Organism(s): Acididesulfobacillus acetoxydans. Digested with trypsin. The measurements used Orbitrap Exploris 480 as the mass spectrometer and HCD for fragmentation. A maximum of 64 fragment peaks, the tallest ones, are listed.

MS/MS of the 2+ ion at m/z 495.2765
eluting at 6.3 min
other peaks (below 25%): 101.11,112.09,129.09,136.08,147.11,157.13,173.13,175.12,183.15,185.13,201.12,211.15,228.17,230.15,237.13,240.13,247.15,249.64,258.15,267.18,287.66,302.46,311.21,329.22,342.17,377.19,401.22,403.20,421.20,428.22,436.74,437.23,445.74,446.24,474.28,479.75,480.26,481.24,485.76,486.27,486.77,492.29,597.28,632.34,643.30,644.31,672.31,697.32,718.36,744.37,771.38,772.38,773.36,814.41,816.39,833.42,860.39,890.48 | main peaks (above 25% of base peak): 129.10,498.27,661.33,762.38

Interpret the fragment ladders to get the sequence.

The neutral mass is 988.538 Da for the 2+ precursor at m/z 495.2765.

y ladder, starting at 19.018 for water plus a proton, read from the C-terminus:
y1 175.12: +156.10 = R
y3 401.22: +226.10 = a gap consistent with E + P
y4 498.27: +97.05 = P
y5 661.33: +163.06 = Y
y6 762.38: +101.05 = T
y7 890.48: +128.10 = K
Remainder from the last y ion to MH+: 99.07 = V

The b-ion series, read from the N-terminus, with a start of 1.007 (one proton):
b2 228.17: +227.16 = a gap consistent with K + V
b3 329.22: +101.05 = T

From these steps alone: VKTYP<gap 226.10>R.

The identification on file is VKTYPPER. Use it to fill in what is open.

PE weighs 226.095, for the gap of 226.10.
Its calculated mass is 988.534 Da, and the precursor gives 988.538.

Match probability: 0.99
Fragment matches: 762.38: y6, 498.27: y4, 661.33: y5, 228.17: b2, 175.12: y1, 445.74: y7++, 744.37: y6-H2O, 486.27: p-H2O++, 481.24: y4-NH3, 329.22: b3, 486.77: p-NH3++, 249.64: y4++, 401.22: y3, 211.15: b2-NH3, 101.11: Imm-K, 230.15: KT internal, 136.08: Imm-Y, 644.31: y5-NH3, 890.48: y7, 436.74: y7-H2O++, 311.21: b3-H2O, 480.26: y4-H2O, 474.28: b4-H2O, 112.09: Imm-R-NH3